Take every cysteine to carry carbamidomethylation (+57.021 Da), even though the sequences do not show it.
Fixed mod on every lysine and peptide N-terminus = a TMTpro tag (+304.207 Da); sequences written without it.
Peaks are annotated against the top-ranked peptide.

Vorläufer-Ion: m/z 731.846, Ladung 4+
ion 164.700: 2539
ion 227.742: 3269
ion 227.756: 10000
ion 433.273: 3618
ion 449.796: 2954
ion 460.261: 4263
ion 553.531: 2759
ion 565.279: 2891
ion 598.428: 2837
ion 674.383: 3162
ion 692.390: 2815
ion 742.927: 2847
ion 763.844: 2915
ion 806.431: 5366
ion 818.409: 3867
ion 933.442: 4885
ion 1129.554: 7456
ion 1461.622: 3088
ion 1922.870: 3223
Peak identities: 433.273: b1, 565.279: y10++, 674.383: b4-H2O, 692.390: b4, 806.431: b5, 818.409: y7, 933.442: y8, 1129.554: y10
First choice: QSATNLESEEDSEAPVDSTLNNNR, very likely, 90%
Modifications: only the fixed ones
Calculated mass: 2923.3604 Da
Matched intensity: 46%
Backbone bonds with an ion: 6 of 23
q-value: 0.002
Source protein: Glutamine and serine-rich protein 1 (QSER1, Q2KHR3)
Position in protein: 980-1003
Observed mass: 2923.355 Da
Order not fixed by the main ion series: S2-T4, L6-A14, P15-V16, S18-R24

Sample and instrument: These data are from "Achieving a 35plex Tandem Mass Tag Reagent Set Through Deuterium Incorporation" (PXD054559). The sample material stems from Homo sapiens. Experimental condition: material: cells. Proteins were proteolysed with trypsin. Ions fragmented via HCD.